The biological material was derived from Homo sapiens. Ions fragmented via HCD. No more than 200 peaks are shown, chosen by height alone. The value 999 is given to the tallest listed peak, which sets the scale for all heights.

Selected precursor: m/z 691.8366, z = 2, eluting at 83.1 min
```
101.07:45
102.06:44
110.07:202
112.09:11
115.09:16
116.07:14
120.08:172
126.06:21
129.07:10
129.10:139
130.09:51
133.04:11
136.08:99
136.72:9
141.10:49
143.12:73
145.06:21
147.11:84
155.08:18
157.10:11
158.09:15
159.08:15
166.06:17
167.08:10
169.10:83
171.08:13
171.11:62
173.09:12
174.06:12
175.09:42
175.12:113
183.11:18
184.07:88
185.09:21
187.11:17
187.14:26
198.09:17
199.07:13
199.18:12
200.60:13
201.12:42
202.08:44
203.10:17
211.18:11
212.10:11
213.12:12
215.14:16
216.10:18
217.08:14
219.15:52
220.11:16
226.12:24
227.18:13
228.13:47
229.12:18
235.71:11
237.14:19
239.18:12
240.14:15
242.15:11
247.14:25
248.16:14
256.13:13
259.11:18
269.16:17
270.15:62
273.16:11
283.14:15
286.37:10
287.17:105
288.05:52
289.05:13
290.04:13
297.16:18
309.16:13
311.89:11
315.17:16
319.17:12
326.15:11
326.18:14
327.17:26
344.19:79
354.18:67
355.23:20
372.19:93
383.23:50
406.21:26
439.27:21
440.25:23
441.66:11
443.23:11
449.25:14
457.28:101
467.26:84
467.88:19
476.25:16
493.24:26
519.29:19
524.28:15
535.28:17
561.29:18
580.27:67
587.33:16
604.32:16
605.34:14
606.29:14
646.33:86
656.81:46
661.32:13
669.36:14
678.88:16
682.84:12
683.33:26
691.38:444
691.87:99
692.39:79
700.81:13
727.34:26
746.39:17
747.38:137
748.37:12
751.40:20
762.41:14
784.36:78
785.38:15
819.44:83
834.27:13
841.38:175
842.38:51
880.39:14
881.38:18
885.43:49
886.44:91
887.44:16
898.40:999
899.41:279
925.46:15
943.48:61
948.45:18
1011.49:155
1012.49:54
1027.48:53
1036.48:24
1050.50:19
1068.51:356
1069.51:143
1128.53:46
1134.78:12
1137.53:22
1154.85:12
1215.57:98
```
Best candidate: GSGLGIGGGFSSSSGR
Est. probability: 0.99
Molecular formula: C56H91N19O22
Monoisotopic mass: 1381.6586 Da
Precursor mass error: +0.0 ppm
Matched intensity: 48%
Cleavages seen: 13 of 15
Order not shown by the fragments: G1-S2, S14-G15
Interpreted peaks: imm(R-NH3) (112.09), imm(F) (120.08), internal GL-CO (143.12), b2 (145.06), y1-NH3 (158.09), internal GL (171.11), y1 (175.12), b3-H2O (184.07), b3 (202.08), internal GLG (228.13), a4 (287.17), b4-H2O (297.16), b4 (315.17), y3 (319.17), a5 (344.19), b5-H2O (354.18), b5 (372.19), y4 (406.21), b6-H2O (467.26), y5 (493.24), b7-H2O (524.28), y6 (580.27), precursor-NH3^2+ (683.33), y7 (727.34), y8 (784.36), y9 (841.38), y9 isotope (842.38), y10-H2O (880.39), y10-NH3 (881.38), y10 (898.40), y10 isotope (899.41), y11 (1011.49), y11 isotope (1012.49), y12-H2O (1050.50), y12 (1068.51), y12 isotope (1069.51)